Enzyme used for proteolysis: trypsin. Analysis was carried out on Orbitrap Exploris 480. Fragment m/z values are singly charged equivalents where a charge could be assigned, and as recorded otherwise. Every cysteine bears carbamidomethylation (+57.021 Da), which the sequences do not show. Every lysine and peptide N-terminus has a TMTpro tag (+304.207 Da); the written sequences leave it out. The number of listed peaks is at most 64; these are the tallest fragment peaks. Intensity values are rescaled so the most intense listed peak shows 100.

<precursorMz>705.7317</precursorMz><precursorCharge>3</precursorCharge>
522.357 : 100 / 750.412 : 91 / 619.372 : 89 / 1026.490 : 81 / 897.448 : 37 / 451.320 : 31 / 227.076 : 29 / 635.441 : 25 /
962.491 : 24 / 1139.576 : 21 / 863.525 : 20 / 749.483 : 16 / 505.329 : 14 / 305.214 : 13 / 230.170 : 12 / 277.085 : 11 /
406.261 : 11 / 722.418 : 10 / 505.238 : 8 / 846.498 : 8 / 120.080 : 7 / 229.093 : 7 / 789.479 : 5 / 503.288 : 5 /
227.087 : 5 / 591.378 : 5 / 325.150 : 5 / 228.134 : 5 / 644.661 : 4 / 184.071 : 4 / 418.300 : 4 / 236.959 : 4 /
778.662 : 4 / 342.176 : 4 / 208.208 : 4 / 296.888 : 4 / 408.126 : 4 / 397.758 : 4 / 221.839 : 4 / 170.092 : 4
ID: TVNMM[+15.9949]ELINNIAK
Est. probability: 99%
Mods: oxidation on M5
Monoisotopic mass: 2114.1725 Da
Bonds covered: 12 of 12
Measured neutral mass: 2114.173 Da
Residues whose order the peaks leave open: none
Marked peaks: 228.134 (internal IN), 229.093 (internal NN), 277.085 (internal M[+15.9949]E), 305.214 (whole tag), 342.176 (internal INN), 406.261 (b1), 408.126 (internal MM[+15.9949]E), 451.320 (y1), 505.329 (b2), 522.357 (y2), 591.378 (a3), 619.372 (b3), 635.441 (y3), 722.418 (a4), 749.483 (y4), 750.412 (b4), 846.498 (y5-NH3), 863.525 (y5), 897.448 (b5), 962.491 (b6-CH4SO), 1026.490 (b6), 1139.576 (b7)